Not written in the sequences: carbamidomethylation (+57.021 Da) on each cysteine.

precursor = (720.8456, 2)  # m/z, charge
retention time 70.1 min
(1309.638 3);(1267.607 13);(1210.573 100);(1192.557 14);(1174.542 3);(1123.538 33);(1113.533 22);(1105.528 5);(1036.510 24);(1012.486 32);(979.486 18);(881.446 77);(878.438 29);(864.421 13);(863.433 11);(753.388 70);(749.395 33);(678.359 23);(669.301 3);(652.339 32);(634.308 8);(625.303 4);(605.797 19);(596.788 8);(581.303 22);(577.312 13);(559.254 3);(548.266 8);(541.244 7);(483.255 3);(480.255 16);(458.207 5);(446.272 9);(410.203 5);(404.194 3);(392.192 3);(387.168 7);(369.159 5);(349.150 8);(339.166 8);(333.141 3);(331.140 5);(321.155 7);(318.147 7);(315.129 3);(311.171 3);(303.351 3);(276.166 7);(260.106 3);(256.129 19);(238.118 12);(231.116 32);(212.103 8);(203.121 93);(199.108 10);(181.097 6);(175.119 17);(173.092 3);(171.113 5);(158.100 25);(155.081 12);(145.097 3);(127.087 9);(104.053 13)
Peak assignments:
| m/z | ion |
|---|---|
| 1210.573 | y12+ |
| 203.121 | a2+ |
| 749.395 | y7+ |
| 1123.538 | y11+ |
| 231.116 | b2+ |
| 878.438 | y8+ |
| 1036.510 | y10+ |
| 678.359 | y6+ |
| 979.486 | y9+ |
| 175.119 | y1+ |
| 1192.557 | y12-H2O+ |
| 104.053 | Imm-M |
| 577.312 | y5+ |
| 155.081 | internal AT-H2O |
| 446.272 | y4+ |
| 596.788 | y12-H2O++ |
| 387.168 | b4-H2O+ |
| 318.147 | b3+ |
| 1105.528 | y11-H2O+ |
| 173.092 | internal AT |
| 1309.638 | y13+ |
| 145.097 | internal AT-CO |
| 333.141 | internal SSGT |
Top candidate: MVSSGTEATMSAIR (tentative) or MVSSGTEATMSALR (tentative)
I/L variants: identical fragment masses.
Precursor neutral mass: 1439.677 Da

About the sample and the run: Sample details: organism: microbial mat metagenome (Epsilon- and Gammaproteobacteria); material: filamentous microbial biofilm; setting: shallow-water marine gas vent, about 3 m depth; extract: total protein, Laemmli buffer and urea, in-gel trypsin digest; method: label-free nanoLC-MS/MS, C18, Q Exactive HF, data-dependent acquisition. Protease: trypsin.